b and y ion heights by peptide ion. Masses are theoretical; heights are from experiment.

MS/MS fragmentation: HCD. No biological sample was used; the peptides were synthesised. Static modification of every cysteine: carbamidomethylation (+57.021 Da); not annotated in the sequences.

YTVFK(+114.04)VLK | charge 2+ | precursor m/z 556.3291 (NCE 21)
147.113 22 y1
260.197 12 y2
265.118 53 b2
359.265 9 y3
364.187 7 b3
424.274 24 y6++
474.797 8 y7++
511.255 4 b4
601.403 15 y4
748.472 61 y5
753.393 6 b5
847.540 100 y6
852.461 11 b6
948.588 22 y7
965.545 31 b7

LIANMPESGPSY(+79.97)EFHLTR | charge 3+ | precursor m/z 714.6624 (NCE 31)
175.119 12 y1
227.175 21 b2
276.167 12 y2
298.213 5 b3
389.251 6 y3
412.255 12 b4
526.310 5 y4
543.296 4 b5
615.271 17 y9++
643.782 13 y10++
673.378 4 y5
687.298 22 y11++
800.346 100 y13++
865.866 16 y14++
958.406 5 y16++
1229.535 17 y9
1286.557 13 y10
1373.589 15 y11
1599.684 3 y13

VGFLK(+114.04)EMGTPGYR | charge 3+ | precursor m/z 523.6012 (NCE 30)
157.097 9 b2
175.119 5 y1
246.632 40 y4++
297.156 2 y5++
304.166 16 b3
338.182 1 y2
395.204 13 y3
417.250 3 b4
492.257 100 y4
539.273 2 b9++
576.777 9 y9++
593.304 10 y5
616.311 2 b11++
633.319 12 y10++
650.326 42 y6
659.388 4 b5
697.842 4 b12++
706.853 4 y11++
735.364 6 y12++
781.366 14 y7
788.430 9 b6
910.409 13 y8
919.471 2 b7
976.492 3 b8
1077.540 2 b9
1152.547 2 y9

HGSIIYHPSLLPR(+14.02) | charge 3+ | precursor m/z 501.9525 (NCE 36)
189.135 9 y1
195.088 17 b2
282.120 14 b3
286.187 11 y2
348.724 13 y6++
395.204 21 b4
399.271 7 y3
404.709 3 b7++
417.253 3 y7++
496.751 1 b9++
508.288 32 b5
512.355 20 y4
599.388 48 y5
671.351 26 b6
696.440 100 y6
808.410 3 b7
833.499 9 y7
996.562 6 y8
1109.647 1 y9

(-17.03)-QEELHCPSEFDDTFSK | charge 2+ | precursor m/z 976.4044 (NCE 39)
147.113 47 y1
234.145 87 y2
241.082 41 b2
370.124 36 b3
381.213 30 y3
482.261 24 y4
597.288 16 y5
620.267 100 b5
712.315 10 y6
780.298 58 b6
859.383 11 y7
964.383 9 b8
1075.458 17 y9
1093.426 25 b9
1172.511 23 y10
1355.521 8 b11
1470.548 9 b12